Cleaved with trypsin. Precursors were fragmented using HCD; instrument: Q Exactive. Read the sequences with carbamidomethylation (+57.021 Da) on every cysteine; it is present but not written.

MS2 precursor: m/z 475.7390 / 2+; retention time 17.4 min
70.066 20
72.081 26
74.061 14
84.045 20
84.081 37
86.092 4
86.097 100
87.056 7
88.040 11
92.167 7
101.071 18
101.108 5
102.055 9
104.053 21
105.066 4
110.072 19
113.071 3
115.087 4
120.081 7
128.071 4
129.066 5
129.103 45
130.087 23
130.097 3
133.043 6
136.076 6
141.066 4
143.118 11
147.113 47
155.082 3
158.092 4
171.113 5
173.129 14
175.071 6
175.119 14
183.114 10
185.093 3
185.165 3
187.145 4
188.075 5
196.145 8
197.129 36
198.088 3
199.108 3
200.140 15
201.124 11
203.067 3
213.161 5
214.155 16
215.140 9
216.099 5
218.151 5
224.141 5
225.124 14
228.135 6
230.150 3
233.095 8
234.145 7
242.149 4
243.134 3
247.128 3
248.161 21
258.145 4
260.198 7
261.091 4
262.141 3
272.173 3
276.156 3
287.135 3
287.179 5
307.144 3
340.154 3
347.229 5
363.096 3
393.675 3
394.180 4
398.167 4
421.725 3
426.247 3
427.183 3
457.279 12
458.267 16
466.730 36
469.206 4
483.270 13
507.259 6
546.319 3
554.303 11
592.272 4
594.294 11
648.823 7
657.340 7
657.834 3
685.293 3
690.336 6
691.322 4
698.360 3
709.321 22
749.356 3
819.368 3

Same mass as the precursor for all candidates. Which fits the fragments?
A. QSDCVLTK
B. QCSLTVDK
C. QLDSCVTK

C - QLDSCVTK.

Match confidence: near certain, 99%
Matched peaks:
86.097: imm L/I
147.113: y(1)
129.103: y(1)-H2O
84.081: imm K-NH3
466.730: precursor-H2O^2+
72.081: imm V
130.087: y(1)-NH3
709.321: y(6)
248.161: y(2)
84.045: imm Q-NH3
101.071: a(1)
214.155: a(2)
74.061: imm T
225.124: b(2)-NH3
88.040: imm D
594.294: y(5)
133.043: imm C(cam)
507.259: y(4)
224.141: b(2)-H2O
101.108: imm K
347.229: y(3)
242.149: b(2)
340.154: b(3)-NH3
230.150: y(2)-H2O
427.183: b(4)-NH3
685.293: b(6)-H2O
363.096: int. DSC